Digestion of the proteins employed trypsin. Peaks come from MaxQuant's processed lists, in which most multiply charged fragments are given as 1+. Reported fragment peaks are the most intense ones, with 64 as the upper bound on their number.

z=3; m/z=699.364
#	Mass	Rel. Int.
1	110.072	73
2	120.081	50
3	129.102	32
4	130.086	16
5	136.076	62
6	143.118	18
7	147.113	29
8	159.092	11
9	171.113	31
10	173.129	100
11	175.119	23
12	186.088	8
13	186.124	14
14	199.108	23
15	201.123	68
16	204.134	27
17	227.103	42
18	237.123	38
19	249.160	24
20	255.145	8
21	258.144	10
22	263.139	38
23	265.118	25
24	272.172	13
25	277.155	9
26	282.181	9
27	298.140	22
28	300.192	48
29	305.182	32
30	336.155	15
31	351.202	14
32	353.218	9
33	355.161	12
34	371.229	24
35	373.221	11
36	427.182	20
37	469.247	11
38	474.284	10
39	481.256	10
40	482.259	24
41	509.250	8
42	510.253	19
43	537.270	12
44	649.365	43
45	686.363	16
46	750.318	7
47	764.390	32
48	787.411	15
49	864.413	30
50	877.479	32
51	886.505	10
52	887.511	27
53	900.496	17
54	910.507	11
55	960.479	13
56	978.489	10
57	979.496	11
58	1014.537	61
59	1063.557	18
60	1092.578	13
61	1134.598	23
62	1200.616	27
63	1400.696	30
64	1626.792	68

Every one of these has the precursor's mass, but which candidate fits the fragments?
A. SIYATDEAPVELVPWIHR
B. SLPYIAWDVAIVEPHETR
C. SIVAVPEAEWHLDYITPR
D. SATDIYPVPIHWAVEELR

SIVAVPEAEWHLDYITPR, option C.

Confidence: 99%
Interpreted peaks: 175.119 y1; 272.172 y2; 373.221 y3; 649.365 y5; 764.390 y6; 877.479 y7; 1014.537 y8; 1200.616 y9; 1400.696 y11; 1626.792 y13; 201.123 b2; 300.192 b3; 371.229 b4; 255.145 y2-17; 282.181 b3-18; 353.218 b4-18; 173.129 a2; 143.118 VA-28 internal; 171.113 VA internal; 199.108 TP internal; 227.103 PE internal; 249.160 YI-28 internal; 277.155 YI internal; 298.140 PEA internal; 427.182 PEAE internal; 750.318 PEAEWH internal; 110.072 immonium H; 136.076 immonium Y; 159.092 immonium W